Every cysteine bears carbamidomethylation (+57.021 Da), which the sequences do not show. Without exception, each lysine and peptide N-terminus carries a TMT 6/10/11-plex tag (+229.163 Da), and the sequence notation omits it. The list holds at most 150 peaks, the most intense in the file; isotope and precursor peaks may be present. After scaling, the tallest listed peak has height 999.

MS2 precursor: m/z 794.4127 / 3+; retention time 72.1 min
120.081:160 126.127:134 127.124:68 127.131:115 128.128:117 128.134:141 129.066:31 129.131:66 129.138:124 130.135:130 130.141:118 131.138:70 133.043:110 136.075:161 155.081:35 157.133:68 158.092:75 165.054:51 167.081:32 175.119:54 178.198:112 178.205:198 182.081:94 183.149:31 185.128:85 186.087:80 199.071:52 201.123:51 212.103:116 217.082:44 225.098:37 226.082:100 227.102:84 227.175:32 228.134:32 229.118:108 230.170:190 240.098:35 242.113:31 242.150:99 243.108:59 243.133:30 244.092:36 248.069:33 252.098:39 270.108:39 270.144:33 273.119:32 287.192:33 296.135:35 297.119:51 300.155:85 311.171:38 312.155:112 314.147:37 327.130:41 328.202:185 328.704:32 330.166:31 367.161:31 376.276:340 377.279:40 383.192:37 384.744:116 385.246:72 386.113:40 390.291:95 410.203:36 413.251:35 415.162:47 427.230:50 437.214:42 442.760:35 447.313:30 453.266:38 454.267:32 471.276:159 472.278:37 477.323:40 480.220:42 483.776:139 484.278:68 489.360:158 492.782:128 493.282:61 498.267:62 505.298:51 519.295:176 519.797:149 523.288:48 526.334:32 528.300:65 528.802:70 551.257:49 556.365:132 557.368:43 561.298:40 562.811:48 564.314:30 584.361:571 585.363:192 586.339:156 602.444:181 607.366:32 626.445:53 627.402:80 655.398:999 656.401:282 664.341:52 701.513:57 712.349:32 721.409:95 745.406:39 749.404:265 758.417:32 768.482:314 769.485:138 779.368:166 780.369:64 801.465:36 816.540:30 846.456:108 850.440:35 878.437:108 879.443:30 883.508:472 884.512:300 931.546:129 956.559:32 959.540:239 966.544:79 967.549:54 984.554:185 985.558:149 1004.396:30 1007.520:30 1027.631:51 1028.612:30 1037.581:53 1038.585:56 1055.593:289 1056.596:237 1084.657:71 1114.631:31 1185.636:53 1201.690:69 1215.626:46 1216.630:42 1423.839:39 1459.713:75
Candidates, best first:
1) GPSIALDTACSSSLLALQNAY, 0.99
PTMs: only the fixed ones | Monoisotopic mass: 2380.2147 Da | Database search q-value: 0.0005 | Organism: Mus musculus | Precursor neutral mass: 2380.216 Da | Specificity: one end was not made by the enzyme
Explained peaks: 182.081 = y1, 367.161 = y3, 287.192 = b1, 471.276 = b3, 584.361 = b4, 655.398 = b5, 768.482 = b6, 883.508 = b7, 984.554 = b8, 1055.593 = b9, 1215.626 = b10, 453.266 = b3-H2O, 966.544 = b8-H2O, 1037.581 = b9-H2O, 556.365 = a4, 627.402 = a5, 956.559 = a8, 300.155 = internal ALD, 312.155 = internal LDT-H2O, 314.147 = internal QNA, 330.166 = internal LDT, 385.246 = internal SIAL, 427.230 = internal ALQN, 133.043 = Imm-C(cam), 136.075 = Imm-Y, 230.170 = tag ion, 126.127 = tag reporter, 127.124 = tag reporter, 127.131 = tag reporter, 128.128 = tag reporter, 128.134 = tag reporter, 129.131 = tag reporter, 129.138 = tag reporter, 130.135 = tag reporter, 130.141 = tag reporter, 131.138 = tag reporter, 472.278 = b3 M+1, 557.368 = a4 M+1, 585.363 = b4 M+1, 656.401 = b5 M+1, 769.485 = b6 M+1, 884.512 = b7 M+1, 967.549 = b8-H2O M+1, 985.558 = b8 M+1, 1038.585 = b9-H2O M+1, 1056.596 = b9 M+1, 1216.630 = b10 M+1

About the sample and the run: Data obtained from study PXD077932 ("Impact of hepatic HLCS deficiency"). Biological source: Mus musculus. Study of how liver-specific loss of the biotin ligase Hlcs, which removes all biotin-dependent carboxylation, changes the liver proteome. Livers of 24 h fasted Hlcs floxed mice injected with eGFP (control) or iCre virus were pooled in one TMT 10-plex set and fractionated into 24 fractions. Experimental condition: run type: fraction series; material: liver; genotype: Hlcs floxed; time: 24 h fasted; tmt mix: eGFP-injected control and iCre-injected Hlcs liver knockout; fraction: 6. Proteolytic enzyme: trypsin. For these measurements the instrument was Orbitrap Fusion Lumos and fragmentation was done by HCD.